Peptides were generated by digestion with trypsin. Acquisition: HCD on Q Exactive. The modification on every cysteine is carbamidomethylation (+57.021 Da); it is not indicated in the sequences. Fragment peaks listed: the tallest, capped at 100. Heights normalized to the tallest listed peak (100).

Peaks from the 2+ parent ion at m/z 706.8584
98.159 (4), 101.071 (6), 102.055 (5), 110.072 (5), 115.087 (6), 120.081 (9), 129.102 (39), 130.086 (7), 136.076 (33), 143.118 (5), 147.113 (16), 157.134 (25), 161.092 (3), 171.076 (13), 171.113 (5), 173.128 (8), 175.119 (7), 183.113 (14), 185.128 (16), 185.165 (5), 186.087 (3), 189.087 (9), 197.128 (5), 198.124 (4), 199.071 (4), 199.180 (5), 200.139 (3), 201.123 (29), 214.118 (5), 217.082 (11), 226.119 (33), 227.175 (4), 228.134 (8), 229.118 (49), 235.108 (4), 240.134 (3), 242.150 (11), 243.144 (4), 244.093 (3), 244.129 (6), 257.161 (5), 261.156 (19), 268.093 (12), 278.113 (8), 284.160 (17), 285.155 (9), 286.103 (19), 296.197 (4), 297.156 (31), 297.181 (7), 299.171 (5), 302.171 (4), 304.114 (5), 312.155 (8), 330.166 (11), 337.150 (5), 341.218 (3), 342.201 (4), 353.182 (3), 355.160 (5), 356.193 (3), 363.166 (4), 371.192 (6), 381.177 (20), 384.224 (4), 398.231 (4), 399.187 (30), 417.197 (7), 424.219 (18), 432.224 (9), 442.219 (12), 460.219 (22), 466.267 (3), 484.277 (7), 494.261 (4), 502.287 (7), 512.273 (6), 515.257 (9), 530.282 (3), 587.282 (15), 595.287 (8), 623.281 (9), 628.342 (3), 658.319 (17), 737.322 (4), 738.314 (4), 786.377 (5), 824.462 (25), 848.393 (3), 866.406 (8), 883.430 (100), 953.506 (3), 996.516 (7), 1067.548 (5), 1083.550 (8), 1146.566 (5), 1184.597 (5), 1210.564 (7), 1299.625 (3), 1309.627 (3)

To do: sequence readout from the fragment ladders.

Converting the precursor at m/z 706.8584 (2+) to neutral mass gives 1411.702 Da.

y series, read from the C-terminus, starting from water plus a proton (19.018):
y1 147.113: +128.095 = K
y2 261.156: +114.043 = N
y3 424.219: +163.063 = Y
y4 587.282: +163.063 = Y
y5 658.319: +71.037 = A
y6 786.377: +128.058 = Q
y7 883.430: +97.053 = P
y8 996.516: +113.086 = L/I
y9 1083.550: +87.034 = S
y10 1184.597: +101.047 = T
y11 1299.625: +115.028 = possibly D
From the end of the y ladder to the whole peptide (MH+): 113.08 = L/I

For the b series, read from the N-terminus and start from a proton (1.007):
b2 229.118: +228.111 = maybe D + L/I, or E + V, or M + P; order not shown
b3 330.166: +101.048 = T
b4 417.197: +87.031 = S
b5 530.282: +113.085 = L/I

Reading, N- to C-terminus: L[gap 115.028]TSLPQAYYNK (unresolved stretches are given as masses). I and L are not distinguished.

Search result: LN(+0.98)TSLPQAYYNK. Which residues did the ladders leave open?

N(+0.98) accounts for the 115.028 gap (calc. 115.027).
Its calculated mass is 1411.698 Da, and the precursor gives 1411.702.

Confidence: very strong
Peak identities:
101.071: imm. Q
129.102: y1-H2O+
130.086: y1-NH3+
136.076: imm. Y
147.113: y1+
161.092: int. TS-CO
171.076: int. TS-H2O
189.087: int. TS
198.124: int. PQ-CO
199.071: int. N(+0.98)T-H2O
201.123: a2+
217.082: int. N(+0.98)T
226.119: int. PQ
229.118: b2+
235.108: int. AY
243.144: y2-H2O+
244.129: y2-NH3+
261.156: y2+
278.113: int. YN
286.103: int. N(+0.98)TS-H2O
297.156: int. PQA
302.171: a3+
304.114: int. N(+0.98)TS
312.155: b3-H2O+
330.166: b3+
363.166: int. QAY
399.187: b4-H2O+
417.197: b4+
424.219: y3+
442.219: y7++
460.219: int. PQAY
502.287: a5+
512.273: b5-H2O+
530.282: b5+
587.282: y4+
623.281: int. PQAYY
658.319: y5+
737.322: int. PQAYYN
786.377: y6+
866.406: y7-NH3+
883.430: y7+
996.516: y8+
1083.550: y9+
1184.597: y10+
1299.625: y11+